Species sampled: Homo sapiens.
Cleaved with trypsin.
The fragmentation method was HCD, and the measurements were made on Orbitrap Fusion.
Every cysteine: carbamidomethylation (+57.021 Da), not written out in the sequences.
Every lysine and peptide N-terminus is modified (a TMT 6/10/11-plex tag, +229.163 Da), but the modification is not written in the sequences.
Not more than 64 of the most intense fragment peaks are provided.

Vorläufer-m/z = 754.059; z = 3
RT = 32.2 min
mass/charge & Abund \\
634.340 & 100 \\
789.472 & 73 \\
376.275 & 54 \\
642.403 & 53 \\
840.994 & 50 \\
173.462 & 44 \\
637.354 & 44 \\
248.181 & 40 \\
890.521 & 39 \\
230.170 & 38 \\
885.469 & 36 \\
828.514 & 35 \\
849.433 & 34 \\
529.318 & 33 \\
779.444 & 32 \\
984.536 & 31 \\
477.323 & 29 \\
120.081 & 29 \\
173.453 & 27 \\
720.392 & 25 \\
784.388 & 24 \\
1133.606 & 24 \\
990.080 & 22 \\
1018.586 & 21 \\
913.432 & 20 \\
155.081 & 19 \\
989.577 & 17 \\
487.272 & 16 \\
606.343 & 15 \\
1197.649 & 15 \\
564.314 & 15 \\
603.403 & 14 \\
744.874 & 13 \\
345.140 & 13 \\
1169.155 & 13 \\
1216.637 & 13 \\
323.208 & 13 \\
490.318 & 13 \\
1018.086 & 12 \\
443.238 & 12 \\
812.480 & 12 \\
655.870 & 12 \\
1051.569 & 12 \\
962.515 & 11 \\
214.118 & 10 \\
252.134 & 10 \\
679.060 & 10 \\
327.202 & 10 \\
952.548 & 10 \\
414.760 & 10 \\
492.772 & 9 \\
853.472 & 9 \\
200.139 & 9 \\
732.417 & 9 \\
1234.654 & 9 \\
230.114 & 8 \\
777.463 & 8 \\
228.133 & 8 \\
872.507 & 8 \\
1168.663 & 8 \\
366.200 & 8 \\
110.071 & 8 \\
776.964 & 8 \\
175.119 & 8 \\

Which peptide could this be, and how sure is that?
ALDLFTQDTLEM(ox)CTK
Certainty: very strong
Next best: none

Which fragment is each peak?
- imm(F), 120.081
- intact tag, 230.170
- internal-TQD, 345.140
- y1, 376.275
- y2, 477.323
- b3, 529.318
- y3, 637.354
- b4, 642.403
- y4-CH4SO, 720.392
- y4, 784.388
- b5, 789.472
- y5-CH4SO, 849.433
- b6-H2O, 872.507
- b6, 890.521
- y5, 913.432
- y6-CH4SO, 962.515
- b7, 1018.586
- b8, 1133.606
- b9-H2O, 1216.637
- b9, 1234.654

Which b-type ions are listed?
b3, b4, b5, b6, b7, b8 and b9.

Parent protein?
Dynein axonemal heavy chain 17 (DNAH17, Q9UFH2), residues 4005 to 4019.

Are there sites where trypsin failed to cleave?
It has none.